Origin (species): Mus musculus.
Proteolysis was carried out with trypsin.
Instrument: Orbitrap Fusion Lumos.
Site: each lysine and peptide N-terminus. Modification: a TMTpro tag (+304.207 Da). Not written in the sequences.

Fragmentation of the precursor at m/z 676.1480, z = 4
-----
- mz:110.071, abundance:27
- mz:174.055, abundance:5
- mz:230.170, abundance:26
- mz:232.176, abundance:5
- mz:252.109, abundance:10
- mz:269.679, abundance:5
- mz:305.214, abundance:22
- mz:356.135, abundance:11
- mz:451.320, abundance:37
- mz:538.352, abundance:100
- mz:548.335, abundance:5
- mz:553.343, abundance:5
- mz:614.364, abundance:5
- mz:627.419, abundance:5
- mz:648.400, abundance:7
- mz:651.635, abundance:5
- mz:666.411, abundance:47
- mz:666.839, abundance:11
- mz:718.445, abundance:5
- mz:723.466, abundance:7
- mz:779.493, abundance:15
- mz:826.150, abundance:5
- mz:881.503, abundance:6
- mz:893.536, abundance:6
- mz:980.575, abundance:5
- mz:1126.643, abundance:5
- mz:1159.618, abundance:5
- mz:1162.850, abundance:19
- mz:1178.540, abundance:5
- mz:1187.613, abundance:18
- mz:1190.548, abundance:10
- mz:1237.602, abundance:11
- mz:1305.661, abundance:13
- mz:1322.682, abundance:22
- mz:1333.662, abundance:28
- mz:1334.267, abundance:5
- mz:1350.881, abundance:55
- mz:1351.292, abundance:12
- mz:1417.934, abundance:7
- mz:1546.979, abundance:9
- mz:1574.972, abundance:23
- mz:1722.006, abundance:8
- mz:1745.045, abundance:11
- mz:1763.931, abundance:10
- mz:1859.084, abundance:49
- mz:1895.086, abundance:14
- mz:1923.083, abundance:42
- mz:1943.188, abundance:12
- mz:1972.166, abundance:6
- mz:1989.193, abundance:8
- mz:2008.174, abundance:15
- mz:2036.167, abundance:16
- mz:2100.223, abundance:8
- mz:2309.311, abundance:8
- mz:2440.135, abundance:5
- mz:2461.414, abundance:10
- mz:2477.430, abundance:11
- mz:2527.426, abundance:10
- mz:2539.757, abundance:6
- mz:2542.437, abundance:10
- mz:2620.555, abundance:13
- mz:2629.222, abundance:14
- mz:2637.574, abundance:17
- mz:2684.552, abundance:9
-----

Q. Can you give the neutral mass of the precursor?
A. Take the m/z, subtract 1.00728, multiply what remains by 4, and you get 2700.563 Da.

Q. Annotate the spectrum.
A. 451.320 (y1) | 538.352 (y2) | 269.679 (y2 2+) | 666.411 (y3) | 779.493 (y4) | 893.536 (y5) | 980.575 (y6) | 723.466 (b4 2+) | 1574.972 (b5) | 1722.006 (b6) | 1923.083 (b8) | 2036.167 (b9) | 648.400 (y3-H2O) | 1745.045 (b7-CH4SO) | 1859.084 (b8-CH4SO) | 1972.166 (b9-CH4SO) | 2100.223 (b10-CH4SO) | 1546.979 (a5) | 1895.086 (a8) | 2008.174 (a9) | 1351.292 (parent 2+) | 305.214 (intact tag)

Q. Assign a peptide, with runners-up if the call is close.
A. {"KKEFEM(ox)SNLQSK": "very high"}

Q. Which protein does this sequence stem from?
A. Myosin-2 (Myh2, G3UW82), residues 1089 to 1100 (shared; other genes: 2).

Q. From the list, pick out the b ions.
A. b4, b5, b6, b8 and b9.

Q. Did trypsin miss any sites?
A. 2 (after K1 and K2).

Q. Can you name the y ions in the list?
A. y1, y2, y3, y4, y5 and y6.